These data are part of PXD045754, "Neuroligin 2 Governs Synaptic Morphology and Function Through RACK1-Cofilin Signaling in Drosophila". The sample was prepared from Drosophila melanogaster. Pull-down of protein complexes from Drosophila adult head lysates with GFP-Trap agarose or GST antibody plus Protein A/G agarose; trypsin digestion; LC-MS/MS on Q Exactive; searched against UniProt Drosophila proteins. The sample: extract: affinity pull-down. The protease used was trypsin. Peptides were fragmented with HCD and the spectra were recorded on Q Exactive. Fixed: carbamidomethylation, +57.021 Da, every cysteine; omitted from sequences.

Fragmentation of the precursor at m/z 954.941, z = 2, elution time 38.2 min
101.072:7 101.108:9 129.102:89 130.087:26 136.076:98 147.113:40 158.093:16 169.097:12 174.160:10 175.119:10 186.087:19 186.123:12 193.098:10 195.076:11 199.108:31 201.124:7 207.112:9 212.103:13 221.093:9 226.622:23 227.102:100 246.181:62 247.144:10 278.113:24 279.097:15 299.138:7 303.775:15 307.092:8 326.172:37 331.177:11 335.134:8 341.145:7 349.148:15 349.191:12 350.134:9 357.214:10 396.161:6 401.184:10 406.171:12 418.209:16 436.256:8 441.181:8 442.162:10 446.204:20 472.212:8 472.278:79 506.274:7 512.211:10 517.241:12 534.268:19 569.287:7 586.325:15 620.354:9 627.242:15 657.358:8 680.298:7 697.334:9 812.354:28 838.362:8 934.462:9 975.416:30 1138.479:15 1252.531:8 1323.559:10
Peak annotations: 147.113 (y1), 246.181 (y2), 472.278 (y4), 586.325 (y5), 657.358 (y6), 934.462 (y8), 186.123 (b2), 349.191 (b3), 534.268 (b5), 697.334 (b6), 812.354 (b7), 975.416 (b8), 1138.479 (b9), 1252.531 (b10), 1323.559 (b11), 129.102 (y1-H2O), 130.087 (y1-NH3), 357.214 (y3-H2O), 569.287 (y5-NH3), 169.097 (b2-NH3), 331.177 (b3-H2O), 446.204 (b4-NH3), 517.241 (b5-NH3), 680.298 (b6-NH3), 101.108 (a1), 506.274 (a5), 158.093 (int(NA-CO)), 186.087 (int(NA)), 193.098 (int(GY-CO)), 199.108 (int(PE-CO)), 212.103 (int(NP)), 221.093 (int(GY)), 227.102 (int(PE)), 278.113 (int(YN)), 279.097 (int(YD)), 326.172 (int(PEV)), 335.134 (int(GYN)), 341.145 (int(NPE)), 349.148 (int(YNA)), 350.134 (int(AYD)), 406.171 (int(GYNA)), 441.181 (int(YYN)), 442.162 (int(YDY)), 512.211 (int(YNAY)), 136.076 (Imm-Y)
Peptide call: KGYNAYDYYNANPEVK (99%)
Modified residues: none | Intensity explained: 84% | Backbone bonds with an ion: 12 of 15 | From protein: Glycogen phosphorylase (Glyp, Q9XTL9)